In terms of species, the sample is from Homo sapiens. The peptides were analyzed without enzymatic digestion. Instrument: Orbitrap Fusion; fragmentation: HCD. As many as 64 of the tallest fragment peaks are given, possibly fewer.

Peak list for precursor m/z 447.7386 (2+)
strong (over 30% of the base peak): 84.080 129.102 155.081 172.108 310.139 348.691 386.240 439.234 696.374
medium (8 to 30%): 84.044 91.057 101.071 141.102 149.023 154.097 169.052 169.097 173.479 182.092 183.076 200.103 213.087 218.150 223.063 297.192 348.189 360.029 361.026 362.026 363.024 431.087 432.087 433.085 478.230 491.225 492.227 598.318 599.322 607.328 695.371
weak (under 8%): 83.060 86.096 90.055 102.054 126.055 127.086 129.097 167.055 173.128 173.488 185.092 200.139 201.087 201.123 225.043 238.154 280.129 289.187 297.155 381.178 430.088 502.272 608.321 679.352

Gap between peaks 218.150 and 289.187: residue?
The step is 71.037; alanine (A) has residue mass 71.037 and matches it.

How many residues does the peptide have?
9 residues.

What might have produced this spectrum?
QAPPDPAKA (confident)

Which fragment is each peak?
Imm-Q-NH3: 84.044
Imm-K-NH3: 84.080
y1: 90.055
a1: 101.071
a2: 172.108
b2-H2O: 182.092
b2-NH3: 183.076
b2: 200.103
y2-H2O: 200.139
y2-NH3: 201.123
y2: 218.150
b3-NH3: 280.129
y3: 289.187
b3: 297.155
int. PAK: 297.192
int. PPD: 310.139
y7^2+: 348.189
int. APPD: 381.178
y4: 386.240
int. PPDPA: 478.230
b5-H2O: 491.225
y6: 598.318
y7: 695.371